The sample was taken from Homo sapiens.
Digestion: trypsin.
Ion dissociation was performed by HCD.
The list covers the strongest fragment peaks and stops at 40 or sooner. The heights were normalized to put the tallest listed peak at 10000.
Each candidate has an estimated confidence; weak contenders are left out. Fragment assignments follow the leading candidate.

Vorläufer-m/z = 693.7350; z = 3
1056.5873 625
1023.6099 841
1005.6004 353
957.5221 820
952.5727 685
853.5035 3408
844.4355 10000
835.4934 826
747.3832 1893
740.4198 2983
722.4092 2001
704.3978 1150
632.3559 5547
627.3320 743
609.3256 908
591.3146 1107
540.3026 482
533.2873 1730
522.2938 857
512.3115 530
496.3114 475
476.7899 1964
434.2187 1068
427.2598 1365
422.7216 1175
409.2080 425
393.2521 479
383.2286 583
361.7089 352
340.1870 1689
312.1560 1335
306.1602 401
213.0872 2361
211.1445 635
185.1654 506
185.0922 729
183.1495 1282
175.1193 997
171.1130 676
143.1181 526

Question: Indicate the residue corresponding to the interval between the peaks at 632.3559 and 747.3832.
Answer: A difference of 115.0273 is observed; it matches aspartate (D), residue mass 115.0269.

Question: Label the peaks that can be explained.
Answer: y1 = 175.1193, y2 = 306.1602, y3 = 434.2187, y4 = 533.2873, y5 = 632.3559, y6 = 747.3832, y7 = 844.4355, y7++ = 422.7216, y8 = 957.5221, y9 = 1056.5873, b2 = 211.1445, b3 = 340.1870, b5 = 540.3026, b6 = 627.3320, b7 = 740.4198, b8 = 853.5035, b9 = 952.5727, b10 = 1023.6099, b4-H2O = 409.2080, b5-H2O = 522.2938, b6-H2O = 609.3256, b7-H2O = 722.4092, b8-H2O = 835.4934, b10-H2O = 1005.6004, a2 = 183.1495, a5 = 512.3115, internal VA-CO = 143.1181, internal VA = 171.1130, internal PD-CO = 185.0922, internal PD = 213.0872, internal PDV = 312.1560

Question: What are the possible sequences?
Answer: PIESLSLIVAVIPDVVQMR
Reliability: almost certain, 99%

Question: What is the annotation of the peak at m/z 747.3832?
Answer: m/z 747.3832 is labelled y6, which refers to the last 6 residues (DVVQMR), charge 1+.

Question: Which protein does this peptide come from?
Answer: F-box-like/WD repeat-containing protein TBL1Y (TBL1Y, Q9BQ87), residues 77 to 95.